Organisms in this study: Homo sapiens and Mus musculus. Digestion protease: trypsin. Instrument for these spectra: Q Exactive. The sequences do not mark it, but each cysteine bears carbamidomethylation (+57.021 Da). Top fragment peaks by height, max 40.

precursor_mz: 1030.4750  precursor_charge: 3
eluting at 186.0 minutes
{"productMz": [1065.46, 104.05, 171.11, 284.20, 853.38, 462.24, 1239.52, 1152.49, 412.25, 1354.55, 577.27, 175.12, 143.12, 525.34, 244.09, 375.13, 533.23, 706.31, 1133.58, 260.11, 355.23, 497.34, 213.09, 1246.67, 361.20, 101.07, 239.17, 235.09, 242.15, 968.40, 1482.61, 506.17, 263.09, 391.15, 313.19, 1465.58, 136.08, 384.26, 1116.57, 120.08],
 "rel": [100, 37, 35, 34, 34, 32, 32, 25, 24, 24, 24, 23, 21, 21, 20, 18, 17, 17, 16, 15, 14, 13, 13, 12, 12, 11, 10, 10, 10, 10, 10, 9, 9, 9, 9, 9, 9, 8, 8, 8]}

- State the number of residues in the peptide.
  27 residues long.

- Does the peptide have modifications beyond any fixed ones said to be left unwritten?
  No reportable modification.

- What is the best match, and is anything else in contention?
  AVLAGIYNTTELVMMQDSSPDFEDTWR
Estimated confidence: near certain, 99%
Lower-ranked matches: -

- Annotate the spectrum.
  imm Q (101.07); imm M (104.05); imm F (120.08); imm Y (136.08); a2 (143.12); b2 (171.11); y1 (175.12); internal PD (213.09); internal MM-CO (235.09); internal LAG (242.15); internal QD (244.09); internal MQ (260.11); internal MM (263.09); b3 (284.20); b4 (355.23); y2 (361.20); internal MQD (375.13); a5 (384.26); internal MMQ (391.15); b5 (412.25); y3 (462.24); a6 (497.34); internal MMQD (506.17); b6 (525.34); y8 2+ (533.23); y4 (577.27); y5 (706.31); y6 (853.38); y7 (968.40); y8 (1065.46); b11 (1133.58); y9 (1152.49); y10 (1239.52); b12 (1246.67); y11 (1354.55); y12-NH3 (1465.58); y12 (1482.61)

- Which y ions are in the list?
  y1, y2, y3, y4, y5, y6, y7, y8, y9, y10, y11 and y12.